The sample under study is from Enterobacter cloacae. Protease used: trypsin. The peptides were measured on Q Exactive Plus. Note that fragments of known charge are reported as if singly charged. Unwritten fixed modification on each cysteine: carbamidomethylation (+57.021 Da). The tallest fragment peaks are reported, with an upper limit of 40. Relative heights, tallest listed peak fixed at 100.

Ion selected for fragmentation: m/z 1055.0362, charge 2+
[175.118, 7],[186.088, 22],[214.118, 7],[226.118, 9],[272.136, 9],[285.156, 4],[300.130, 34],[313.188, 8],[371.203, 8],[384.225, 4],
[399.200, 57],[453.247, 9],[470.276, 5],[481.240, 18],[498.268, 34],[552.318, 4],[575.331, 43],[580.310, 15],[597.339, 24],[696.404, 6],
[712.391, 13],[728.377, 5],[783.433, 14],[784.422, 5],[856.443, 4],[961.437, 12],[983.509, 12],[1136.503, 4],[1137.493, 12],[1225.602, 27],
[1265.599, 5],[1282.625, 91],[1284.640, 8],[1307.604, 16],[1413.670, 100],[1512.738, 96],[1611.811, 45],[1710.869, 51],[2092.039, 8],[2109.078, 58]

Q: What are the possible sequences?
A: NANVVVVMGGNAAEAHPVGFR [99%]

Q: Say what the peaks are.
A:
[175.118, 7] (y1),[186.088, 22] (b2),[214.118, 7] (int(NV)),[226.118, 9] (?),[272.136, 9] (a3),[285.156, 4] (int(ANV)),[300.130, 34] (b3),[313.188, 8] (int(NVV)),[371.203, 8] (a4),[384.225, 4] (int(ANVV)),
[399.200, 57] (b4),[453.247, 9] (?),[470.276, 5] (a5),[481.240, 18] (b5-NH3),[498.268, 34] (b5),[552.318, 4] (?),[575.331, 43] (y5),[580.310, 15] (b6-NH3),[597.339, 24] (b6),[696.404, 6] (b7),
[712.391, 13] (y6),[728.377, 5] (?),[783.433, 14] (y7),[784.422, 5] (?),[856.443, 4] (?),[961.437, 12] (?),[983.509, 12] (y9),[1136.503, 4] (?),[1137.493, 12] (?),[1225.602, 27] (y12),
[1265.599, 5] (y13-NH3),[1282.625, 91] (y13),[1284.640, 8] (?),[1307.604, 16] (?),[1413.670, 100] (y14),[1512.738, 96] (y15),[1611.811, 45] (y16),[1710.869, 51] (y17),[2092.039, 8] (?),[2109.078, 58] (prec)